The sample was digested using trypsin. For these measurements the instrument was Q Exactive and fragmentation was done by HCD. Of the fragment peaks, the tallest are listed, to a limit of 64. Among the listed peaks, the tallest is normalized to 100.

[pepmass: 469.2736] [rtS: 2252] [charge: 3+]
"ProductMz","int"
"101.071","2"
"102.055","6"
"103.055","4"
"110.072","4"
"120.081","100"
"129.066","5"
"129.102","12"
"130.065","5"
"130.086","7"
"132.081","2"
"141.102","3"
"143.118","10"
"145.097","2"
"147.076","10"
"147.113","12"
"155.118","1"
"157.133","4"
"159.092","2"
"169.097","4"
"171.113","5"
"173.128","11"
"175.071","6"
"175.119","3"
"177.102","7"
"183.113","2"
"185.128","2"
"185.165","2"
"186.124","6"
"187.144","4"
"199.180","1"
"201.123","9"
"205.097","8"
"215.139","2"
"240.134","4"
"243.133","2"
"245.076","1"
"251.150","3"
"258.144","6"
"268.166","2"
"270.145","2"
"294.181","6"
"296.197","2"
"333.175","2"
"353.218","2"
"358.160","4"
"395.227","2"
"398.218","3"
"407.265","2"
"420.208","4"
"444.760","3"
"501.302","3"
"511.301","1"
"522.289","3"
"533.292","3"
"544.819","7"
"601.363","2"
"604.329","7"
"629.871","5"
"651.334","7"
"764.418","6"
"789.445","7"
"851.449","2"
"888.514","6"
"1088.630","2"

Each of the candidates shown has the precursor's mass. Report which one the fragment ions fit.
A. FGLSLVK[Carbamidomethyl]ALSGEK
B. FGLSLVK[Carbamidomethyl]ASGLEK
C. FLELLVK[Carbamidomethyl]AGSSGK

A, which is FGLSLVK[Carbamidomethyl]ALSGEK.

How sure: probable, 90%
Peak assignments:
ion	m/z
Imm-E	102.055
Imm-F	120.081
y1-H2O	129.102
y1-NH3	130.086
internal GL-CO	143.118
y1	147.113
internal AL-CO	157.133
internal GL	171.113
internal LS-CO	173.128
a2	177.102
internal LS-H2O	183.113
internal AL	185.128
internal LS	201.123
b2	205.097
y2-H2O	258.144
y3	333.175
y7 2+	395.227
y4	420.208
y8 2+	444.760
y9 2+	501.302
y5	533.292
y10 2+	544.819
y11 2+	601.363
y6	604.329
y12 2+	629.871
y7	789.445
y8	888.514
y10	1088.630